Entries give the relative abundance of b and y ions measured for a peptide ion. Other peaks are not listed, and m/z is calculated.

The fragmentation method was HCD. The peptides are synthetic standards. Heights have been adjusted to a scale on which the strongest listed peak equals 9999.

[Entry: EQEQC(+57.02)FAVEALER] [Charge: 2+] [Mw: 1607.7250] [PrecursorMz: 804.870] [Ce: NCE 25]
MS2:
  175.119:1531 y1
  258.108:4772 b2
  304.162:2602 y2
  387.151:1196 b3
  417.246:2632 y3
  467.753:34 y8++
  488.283:4672 y4
  515.210:608 b4
  547.769:448 y9++
  611.798:1153 y10++
  617.325:9999 y5
  675.240:682 b5
  676.319:618 y11++
  716.394:6244 y6
  740.348:300 y12++
  787.431:8305 y7
  822.309:398 b6
  893.346:431 b7
  934.499:6171 y8
  992.414:469 b8
  1094.530:6030 y9
  1121.457:153 b9
  1192.494:159 b10
  1222.589:2312 y10
  1305.578:73 b11
  1351.631:2788 y11
  1434.621:41 b12

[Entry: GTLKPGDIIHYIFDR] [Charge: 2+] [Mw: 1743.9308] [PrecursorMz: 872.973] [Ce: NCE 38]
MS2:
  159.076:292 b2
  175.119:1802 y1
  290.146:172 y2
  437.214:397 y3
  482.256:107 y7++
  550.298:659 y4
  624.822:139 y10++
  669.357:162 b7
  673.349:546 y11++
  713.362:1149 y5
  737.396:337 y12++
  850.421:1831 y6
  963.505:1066 y7
  1076.589:2195 y8
  1191.616:382 y9
  1248.637:871 y10
  1345.690:9999 y11
  1473.785:299 y12

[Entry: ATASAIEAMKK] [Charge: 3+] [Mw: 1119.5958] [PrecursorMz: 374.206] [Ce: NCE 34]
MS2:
  147.113:9999 y1
  173.092:1857 b2
  239.146:580 y4++
  275.208:3217 y2
  395.728:798 y7++
  406.248:1081 y3
  477.285:2058 y4
  606.328:2595 y5
  719.412:1865 y6
  790.449:1725 y7
  877.481:871 y8

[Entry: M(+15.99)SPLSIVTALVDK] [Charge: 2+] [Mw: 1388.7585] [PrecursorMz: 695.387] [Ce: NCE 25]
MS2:
  147.113:212 y1
  235.075:5742 b2
  262.140:801 y2
  332.127:249 b3
  361.208:518 y3
  445.212:1061 b4
  474.292:505 y4
  529.826:24 y10++
  532.244:409 b5
  545.329:499 y5
  578.353:9999 y11++
  621.869:161 y12++
  645.328:366 b6
  646.377:1316 y6
  744.396:252 b7
  745.445:2593 y7
  845.444:127 b8
  858.529:1511 y8
  916.481:172 b9
  945.562:3017 y9
  1029.565:186 b10
  1058.646:632 y10
  1128.633:167 b11
  1155.698:6811 y11
  1242.730:396 y12

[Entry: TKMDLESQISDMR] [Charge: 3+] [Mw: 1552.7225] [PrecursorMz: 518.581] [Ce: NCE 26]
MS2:
  175.119:277 y1
  230.150:865 b2
  254.613:306 y4++
  306.159:3942 y2
  311.155:629 y5++
  359.676:1130 b6++
  361.190:220 b3
  375.184:113 y6++
  403.192:456 b7++
  418.700:598 y7++
  421.186:1254 y3
  467.221:781 b8++
  476.217:526 b4
  508.218:9999 y4
  523.763:242 b9++
  567.279:100 b10++
  589.301:1266 b5
  621.302:6406 y5
  624.792:100 b11++
  718.344:2622 b6
  726.845:90 y12++
  749.361:1088 y6
  805.376:698 b7
  836.393:1278 y7
  933.435:3872 b8
  965.436:96 y8
  1046.519:144 b9